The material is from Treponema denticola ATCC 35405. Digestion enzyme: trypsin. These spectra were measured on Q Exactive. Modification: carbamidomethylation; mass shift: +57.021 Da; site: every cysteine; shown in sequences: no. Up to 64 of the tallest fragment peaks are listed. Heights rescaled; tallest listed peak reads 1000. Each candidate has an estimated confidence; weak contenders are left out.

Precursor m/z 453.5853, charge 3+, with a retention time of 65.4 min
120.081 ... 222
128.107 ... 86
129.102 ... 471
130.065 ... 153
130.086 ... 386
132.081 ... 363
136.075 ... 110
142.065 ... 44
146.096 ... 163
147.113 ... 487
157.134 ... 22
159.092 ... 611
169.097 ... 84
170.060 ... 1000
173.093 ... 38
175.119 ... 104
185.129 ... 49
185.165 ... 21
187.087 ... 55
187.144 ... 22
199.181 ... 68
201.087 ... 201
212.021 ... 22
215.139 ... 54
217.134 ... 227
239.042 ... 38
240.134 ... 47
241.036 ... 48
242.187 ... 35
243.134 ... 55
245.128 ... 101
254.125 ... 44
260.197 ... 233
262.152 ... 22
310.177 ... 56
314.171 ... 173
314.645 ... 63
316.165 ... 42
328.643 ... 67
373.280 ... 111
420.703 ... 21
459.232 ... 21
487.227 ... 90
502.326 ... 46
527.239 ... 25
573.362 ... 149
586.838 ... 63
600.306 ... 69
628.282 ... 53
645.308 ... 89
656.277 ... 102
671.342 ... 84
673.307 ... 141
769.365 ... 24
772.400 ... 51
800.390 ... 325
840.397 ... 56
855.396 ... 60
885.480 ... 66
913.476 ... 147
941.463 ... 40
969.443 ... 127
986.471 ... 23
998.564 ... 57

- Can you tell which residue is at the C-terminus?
  That is lysine (K).

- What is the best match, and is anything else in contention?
  1. WNRSEIAELLK - 99%

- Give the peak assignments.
  y1+ 147.113; y2+ 260.197; y3+ 373.280; y3++ 187.144; y4+ 502.326; y5+ 573.362; y10++ 586.838; b5+ 673.307; b8+ 986.471; y1-H2O+ 129.102; y1-NH3+ 130.086; y2-H2O+ 242.187; b4-NH3+ 527.239; b5-NH3+ 656.277; b5-NH3++ 328.643; b6-NH3+ 769.365; b7-NH3+ 840.397; b7-NH3++ 420.703; b8-NH3+ 969.443; a5+ 645.308; internal-EIA 314.171; internal-NRSE 487.227; imm W 159.092